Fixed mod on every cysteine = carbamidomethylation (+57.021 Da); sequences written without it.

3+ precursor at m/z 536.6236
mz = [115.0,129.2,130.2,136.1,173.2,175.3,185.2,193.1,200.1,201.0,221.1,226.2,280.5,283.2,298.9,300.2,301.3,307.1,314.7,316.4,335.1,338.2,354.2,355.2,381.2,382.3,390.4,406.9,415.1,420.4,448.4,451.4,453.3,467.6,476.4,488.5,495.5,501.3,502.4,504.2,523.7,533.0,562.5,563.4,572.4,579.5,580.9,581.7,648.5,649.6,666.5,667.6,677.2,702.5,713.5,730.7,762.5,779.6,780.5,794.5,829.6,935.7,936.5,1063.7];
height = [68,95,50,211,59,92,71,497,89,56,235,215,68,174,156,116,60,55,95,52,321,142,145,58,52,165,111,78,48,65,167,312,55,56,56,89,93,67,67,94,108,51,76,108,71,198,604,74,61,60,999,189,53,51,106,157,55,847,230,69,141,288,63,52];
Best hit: GYNLPQGVISQLYR
Confidence: 99%
PTMs: none; Mass error: +1.4 ppm; Intensity explained: 67%; Cleavages seen: 11 of 13; Precursor neutral mass: 1606.849 Da; Residues whose order the peaks leave open: G1-Y2, S10-Q11
Fragment matches: Y immonium at 136.1; y1 at 175.3; a2 at 193.1; b2 at 221.1; y3^2 at 226.2; b3 at 335.1; y2 at 338.2; y6^2 at 390.4; a4 at 420.4; b4 at 448.4; y3 at 451.4; y4-NH3 at 562.5; y4 or b11^2 at 579.5; y10^2 at 580.9; y5-H2O at 648.5; y5 at 666.5; y5+i at 667.6; b7 at 730.7; y6-NH3 at 762.5; y6 at 779.6; y6+i at 780.5; b8 at 829.6; y8 at 935.7; y8+i at 936.5; y9 at 1063.7

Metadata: The origin of the sample is Methylorubrum extorquens PA1. Sample conditions: strain: PA1; material: bacterial cells. Protease used: trypsin. Run on Orbitrap Fusion, fragmented with HCD. MS2 resolution: low (0.5 m/z tolerance).